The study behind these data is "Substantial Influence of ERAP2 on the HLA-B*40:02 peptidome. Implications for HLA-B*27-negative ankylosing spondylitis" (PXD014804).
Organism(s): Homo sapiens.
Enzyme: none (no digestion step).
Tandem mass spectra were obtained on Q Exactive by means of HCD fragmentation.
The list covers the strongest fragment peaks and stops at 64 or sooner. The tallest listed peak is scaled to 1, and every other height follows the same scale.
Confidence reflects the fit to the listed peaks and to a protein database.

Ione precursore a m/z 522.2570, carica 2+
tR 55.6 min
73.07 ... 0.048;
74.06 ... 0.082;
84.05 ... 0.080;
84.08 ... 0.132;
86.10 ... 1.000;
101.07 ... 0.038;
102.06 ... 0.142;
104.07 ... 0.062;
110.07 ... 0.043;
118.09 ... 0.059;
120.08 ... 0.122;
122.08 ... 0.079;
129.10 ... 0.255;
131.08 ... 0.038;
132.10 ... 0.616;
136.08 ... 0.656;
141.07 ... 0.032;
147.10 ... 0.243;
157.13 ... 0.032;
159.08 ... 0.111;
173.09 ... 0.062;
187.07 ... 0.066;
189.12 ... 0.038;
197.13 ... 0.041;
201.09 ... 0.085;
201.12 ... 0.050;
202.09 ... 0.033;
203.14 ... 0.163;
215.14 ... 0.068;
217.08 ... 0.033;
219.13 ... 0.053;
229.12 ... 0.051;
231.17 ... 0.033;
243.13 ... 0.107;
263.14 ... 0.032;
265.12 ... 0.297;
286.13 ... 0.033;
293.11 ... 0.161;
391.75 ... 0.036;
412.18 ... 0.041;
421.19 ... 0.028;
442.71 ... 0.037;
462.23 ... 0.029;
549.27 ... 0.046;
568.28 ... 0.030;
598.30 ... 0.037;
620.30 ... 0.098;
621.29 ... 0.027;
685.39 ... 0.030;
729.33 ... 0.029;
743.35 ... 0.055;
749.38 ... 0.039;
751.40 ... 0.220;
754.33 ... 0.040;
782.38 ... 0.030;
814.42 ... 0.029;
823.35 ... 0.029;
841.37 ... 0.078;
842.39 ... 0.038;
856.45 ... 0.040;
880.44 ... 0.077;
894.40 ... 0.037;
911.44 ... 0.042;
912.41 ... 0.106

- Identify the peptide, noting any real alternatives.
  YEKFGESAL
Estimated confidence: very strong, 99%

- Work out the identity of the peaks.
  {"132.10": "y1", "203.14": "y2", "751.40": "y7", "880.44": "y8", "293.11": "b2", "568.28": "b4", "841.37": "b7", "421.19": "b7²⁺", "912.41": "b8", "412.18": "b7-H2O²⁺", "894.40": "b8-H2O", "265.12": "a2", "131.08": "int. SA-CO", "141.07": "int. SA-H2O", "159.08": "int. SA", "187.07": "int. GE", "217.08": "int. ES", "462.23": "int. EKFG", "84.05": "immonium E-H2O", "84.08": "immonium K-NH3", "86.10": "immonium L/I", "102.06": "immonium E", "120.08": "immonium F", "136.08": "immonium Y"}

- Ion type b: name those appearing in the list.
  b2, b4, b7 and b8.

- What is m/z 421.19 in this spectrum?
  m/z 421.19 is assigned as b7²⁺, that is, the first 7 residues (YEKFGES), charge 2+.

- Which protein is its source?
  BLOC-2 complex member HPS5 (HPS5, Q9UPZ3), residues 856 to 864.

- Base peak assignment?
  Ion immonium L/I is the peak at m/z 86.10: the immonium ion of leucine or isoleucine.